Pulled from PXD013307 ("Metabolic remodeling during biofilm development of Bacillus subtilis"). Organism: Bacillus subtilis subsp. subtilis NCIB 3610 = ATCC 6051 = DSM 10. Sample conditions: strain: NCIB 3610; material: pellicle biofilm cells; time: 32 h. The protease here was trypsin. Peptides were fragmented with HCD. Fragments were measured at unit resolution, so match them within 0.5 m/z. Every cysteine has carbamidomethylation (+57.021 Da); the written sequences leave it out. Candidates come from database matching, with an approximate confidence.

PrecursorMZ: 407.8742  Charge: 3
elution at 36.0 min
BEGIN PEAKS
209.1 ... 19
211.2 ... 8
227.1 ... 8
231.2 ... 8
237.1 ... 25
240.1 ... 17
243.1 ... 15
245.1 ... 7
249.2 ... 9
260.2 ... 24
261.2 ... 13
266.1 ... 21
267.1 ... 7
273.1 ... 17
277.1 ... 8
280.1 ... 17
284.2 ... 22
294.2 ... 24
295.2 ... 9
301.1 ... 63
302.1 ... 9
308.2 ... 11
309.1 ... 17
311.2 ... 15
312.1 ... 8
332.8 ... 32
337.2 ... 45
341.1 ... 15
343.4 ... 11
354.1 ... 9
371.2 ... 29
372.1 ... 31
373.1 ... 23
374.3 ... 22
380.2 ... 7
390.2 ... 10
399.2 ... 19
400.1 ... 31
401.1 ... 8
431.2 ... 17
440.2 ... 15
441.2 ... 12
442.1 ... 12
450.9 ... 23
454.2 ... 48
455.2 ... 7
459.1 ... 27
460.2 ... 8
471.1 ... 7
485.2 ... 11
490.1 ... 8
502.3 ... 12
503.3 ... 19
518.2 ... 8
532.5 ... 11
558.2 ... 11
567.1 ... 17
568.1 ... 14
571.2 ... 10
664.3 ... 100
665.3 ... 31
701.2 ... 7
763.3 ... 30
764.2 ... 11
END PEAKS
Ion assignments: {"294.2": "y2", "454.2": "y3", "567.1": "y4", "664.3": "y5", "332.8": "y5(2+)", "763.3": "y6", "450.9": "y7(2+)", "301.1": "y7(3+)", "532.5": "y8(2+)", "459.1": "b4", "558.2": "b5", "277.1": "y2-17", "455.2": "y3 isotope", "460.2": "b4 isotope", "665.3": "y5 isotope", "764.2": "y6 isotope"}
Candidate: SAYHVPLCFK
Assignment confidence: 99%
Elemental formula: C57H84N14O14S
Calculated monoisotopic mass: 1220.6012 Da
Bond coverage: 7 of 9
From protein: Polyketide synthase PksJ (pksJ, P40806)
Protein positions: 714-723
Precursor neutral mass: 1220.601 Da